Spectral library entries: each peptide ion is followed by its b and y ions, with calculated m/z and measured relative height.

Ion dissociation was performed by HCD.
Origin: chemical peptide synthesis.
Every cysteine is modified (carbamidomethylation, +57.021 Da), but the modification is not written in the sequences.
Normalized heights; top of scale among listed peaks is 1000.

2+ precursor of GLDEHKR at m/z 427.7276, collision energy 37
171.113|280[b_2] 175.119|1000[y_1] 285.161|80[y_4 2+] 286.140|80[b_3]
303.214|280[y_2] 342.675|90[y_5 2+] 399.217|80[y_6 2+] 440.273|370[y_3]
569.315|470[y_4] 684.342|870[y_5]

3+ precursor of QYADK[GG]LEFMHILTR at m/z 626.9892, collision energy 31
175.119|180[y_1] 276.167|150[y_2] 292.129|110[b_2] 320.200|590[y_5 2+]
363.166|50[b_3] 385.721|170[y_6 2+] 389.251|660[y_3] 459.255|480[y_7 2+]
478.193|30[b_4] 502.335|890[y_4] 523.776|400[y_8 2+] 580.318|760[y_9 2+]
639.394|1000[y_5] 701.387|520[y_10 2+] 758.901|480[y_11 2+] 770.434|440[y_6]
794.419|880[y_12 2+] 875.951|180[y_13 2+] 917.503|470[y_7] 1046.545|370[y_8]
1159.629|170[y_9]

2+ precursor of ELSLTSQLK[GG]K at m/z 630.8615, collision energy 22
147.113|290[y_1] 243.134|350[b_2] 330.166|230[b_3] 389.251|200[y_2]
409.740|50[y_6 2+] 443.250|70[b_4] 466.282|90[y_7 2+] 502.335|180[y_3]
509.798|690[y_8 2+] 544.298|130[b_5] 566.340|120[y_9 2+] 630.393|270[y_4]
717.425|800[y_5] 759.388|40[b_7] 818.473|1000[y_6] 872.472|70[b_8]
931.557|280[y_7] 1018.589|740[y_8] 1114.610|190[b_9]

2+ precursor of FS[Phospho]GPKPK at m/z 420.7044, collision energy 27
147.113|580[y_1] 244.166|1000[y_2] 315.074|180[b_2] 347.170|140[y_6 2+]
469.313|250[y_4] 526.335|410[y_5] 693.333|130[y_6]